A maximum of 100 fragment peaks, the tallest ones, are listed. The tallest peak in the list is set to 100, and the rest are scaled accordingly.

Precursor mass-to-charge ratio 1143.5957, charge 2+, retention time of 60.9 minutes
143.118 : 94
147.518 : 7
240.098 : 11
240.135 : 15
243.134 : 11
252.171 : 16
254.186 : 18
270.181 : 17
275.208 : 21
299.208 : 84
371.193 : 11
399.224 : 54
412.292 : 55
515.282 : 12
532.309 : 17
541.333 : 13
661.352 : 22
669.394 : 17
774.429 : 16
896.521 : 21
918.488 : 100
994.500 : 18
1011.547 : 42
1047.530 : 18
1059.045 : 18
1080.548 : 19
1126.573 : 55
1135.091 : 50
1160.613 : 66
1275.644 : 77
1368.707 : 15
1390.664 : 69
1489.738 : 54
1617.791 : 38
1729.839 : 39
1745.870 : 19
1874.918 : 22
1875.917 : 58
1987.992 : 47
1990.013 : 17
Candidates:
1) (cam)-IKLEQQVDDLEGSLEQEKK: 70%
2) something else: 30%
Ions assigned: 918.488: y8, 143.118: a1, 299.208: b2, 1275.644: y11, 1390.664: y12, 1160.613: y10, 412.292: b3, 1126.573: b9, 1489.738: y13, 1135.091: precursor-NH3^2+, 1987.992: y17, 1011.547: b8, 1617.791: y14, 661.352: y5, 1874.918: y16, 275.208: y2, 896.521: b7, 1745.870: y15, 1047.530: y9, 994.500: y17^2+, 669.394: b5, 532.309: y4, 774.429: y6, 1368.707: b11, 541.333: b4, 515.282: y4-NH3, 243.134: int. LE, 371.193: int. LEQ

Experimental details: Taxonomy: Mus musculus. Sample details: material: soleus muscle fiber sarcoplasm, laser-microdissected; extract: tryptic digest. Digestion: trypsin. The instrument in this experiment was Q Exactive.